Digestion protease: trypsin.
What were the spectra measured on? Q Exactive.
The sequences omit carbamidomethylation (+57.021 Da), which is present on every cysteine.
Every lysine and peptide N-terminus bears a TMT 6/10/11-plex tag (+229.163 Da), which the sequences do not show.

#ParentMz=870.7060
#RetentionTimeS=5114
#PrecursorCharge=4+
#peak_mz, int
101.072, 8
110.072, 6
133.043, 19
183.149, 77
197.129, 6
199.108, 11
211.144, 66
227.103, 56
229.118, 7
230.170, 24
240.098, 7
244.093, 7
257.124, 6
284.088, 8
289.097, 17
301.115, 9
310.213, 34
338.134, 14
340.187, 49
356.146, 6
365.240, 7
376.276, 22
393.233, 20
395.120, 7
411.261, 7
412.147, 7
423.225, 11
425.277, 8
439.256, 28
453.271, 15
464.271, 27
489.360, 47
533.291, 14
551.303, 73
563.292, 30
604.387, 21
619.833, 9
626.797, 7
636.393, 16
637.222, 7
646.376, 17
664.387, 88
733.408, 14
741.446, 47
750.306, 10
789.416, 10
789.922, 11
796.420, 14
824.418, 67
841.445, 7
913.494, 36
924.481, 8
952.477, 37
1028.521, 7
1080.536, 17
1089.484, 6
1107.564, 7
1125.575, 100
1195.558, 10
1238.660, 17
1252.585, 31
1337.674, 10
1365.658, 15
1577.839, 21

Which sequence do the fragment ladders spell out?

The uncharged mass of the precursor at m/z 870.7060 (4+) is 3478.795 Da.

y ions: C-terminus first, starting mass water plus a proton (19.018):
y1 376.276: +357.258 = K(+229.16)
y2 489.360: +113.084 = L/I
y3 604.387: +115.027 = D
y4 741.446: +137.059 = H
y6 913.494: +172.048 = a gap consistent with D + G
y7 1028.521: +115.027 = D
y8 1125.575: +97.054 = P
y9 1238.660: +113.085 = L/I
y 1577.839: +339.179 = an unassigned stretch
The whole peptide (MH+) lies 1901.96 above the last y ion, matching an unassigned stretch

Stepping through the b ions from the N-terminus, beginning from a proton (1.007):
b1 393.233: +392.226 = Y with the terminal +229.16
b2 464.271: +71.038 = A
b3 551.303: +87.032 = S
b4 664.387: +113.084 = L/I
b5 824.418: +160.031 = C(+57.02)
b6 952.477: +128.059 = Q
b7 1080.536: +128.059 = Q
b8 1195.558: +115.022 = a mass that would fit D
b9 1252.585: +57.027 = G
b10 1365.658: +113.073 = L/I

From b 1365.658, y 1577.839 and the neutral mass: 537.31 = an unassigned stretch

Together the steps give YASLCQQ[115.022]GL[537.31][339.179]LPD[172.048]HDLK, with each open stretch written as its mass. Mass does not tell L from I, so L stands for either.

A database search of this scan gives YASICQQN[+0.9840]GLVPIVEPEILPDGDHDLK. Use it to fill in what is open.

The gap of 115.022 is N[+0.9840], calculated 115.027.
The gap of 537.31 is VPIVE, calculated 537.316.
The gap of 339.179 is PEI, calculated 339.179.
The gap of 172.048 is GD, calculated 172.048.
Whole peptide: calculated 3478.806 Da, measured 3478.795.

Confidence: 98%
Explained peaks: y1 376.276; y2 489.360; y3 604.387; y4 741.446; y6 913.494; y7 1028.521; y8 1125.575; y8++ 563.292; y9 1238.660; y9++ 619.833; y12 1577.839; y12++ 789.416; b1 393.233; b2 464.271; b3 551.303; b4 664.387; b5 824.418; b6 952.477; b7 1080.536; b8 1195.558; b9 1252.585; b10 1365.658; y8-H2O 1107.564; b3-H2O 533.291; b4-H2O 646.376; a1 365.240; a4 636.393; a5 796.420; a6 924.481; a10 1337.674; internal-PI-CO 183.149; internal-VP 197.129; internal-EP-CO 199.108; internal-PI 211.144; internal-EP 227.103; internal-VE 229.118; internal-QN[+0.9840] 244.093; internal-QQ 257.124; internal-CQ 289.097; internal-QN[+0.9840]G 301.115; internal-LVP 310.213; internal-EPE-H2O 338.134; internal-PEI 340.187; internal-EPE 356.146; internal-PIVE 439.256; internal-PEIL 453.271; internal-PDGDHD 637.222; immonium Q 101.072; immonium H 110.072; immonium C(cam) 133.043; tag ion 230.170; y12++ iso1 789.922